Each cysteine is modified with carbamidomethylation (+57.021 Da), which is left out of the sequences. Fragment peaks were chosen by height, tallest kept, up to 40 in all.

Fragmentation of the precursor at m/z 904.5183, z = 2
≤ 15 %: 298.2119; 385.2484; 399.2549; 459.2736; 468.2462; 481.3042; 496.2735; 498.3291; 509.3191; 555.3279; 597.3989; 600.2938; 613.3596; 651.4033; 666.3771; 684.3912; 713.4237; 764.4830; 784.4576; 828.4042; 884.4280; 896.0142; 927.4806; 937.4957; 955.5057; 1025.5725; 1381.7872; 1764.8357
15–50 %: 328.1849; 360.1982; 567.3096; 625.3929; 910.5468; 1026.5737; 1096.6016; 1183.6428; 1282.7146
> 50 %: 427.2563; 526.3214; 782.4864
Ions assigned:
  782.4864 y7
  427.2563 b4
  526.3214 b5
  328.1849 b3
  1183.6428 y12
  360.1982 y3
  910.5468 y9
  1096.6016 y11
  1282.7146 y13
  625.3929 b6
  955.5057 b10
  1025.5725 y10
  498.3291 a5
  459.2736 y4
  298.2119 int. VVV
  555.3279 y5-NH3
  1381.7872 y14
  896.0142 parent-NH3 2+
  597.3989 a6
  937.4957 b10-H2O
Proposed peptide: VVEVVVSADGAPLLVGQR - almost certain, 99%
Molecular formula: C80H138N22O25 | Calculated monoisotopic mass: 1807.0203 Da | Matched intensity: 76% | Bonds covered: 11 of 17 | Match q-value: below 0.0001 | Species: Caulobacter vibrioides | Order not shown by the fragments: V1-E3, P12-L14, G16-R18

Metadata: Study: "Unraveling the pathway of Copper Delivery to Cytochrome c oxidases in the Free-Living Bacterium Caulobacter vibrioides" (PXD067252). Sample source (organism): Caulobacter vibrioides NA1000. Sample conditions: strain: NA1000; material: whole cells. Enzymatic digestion was performed using trypsin. The instrument used was timsTOF Pro.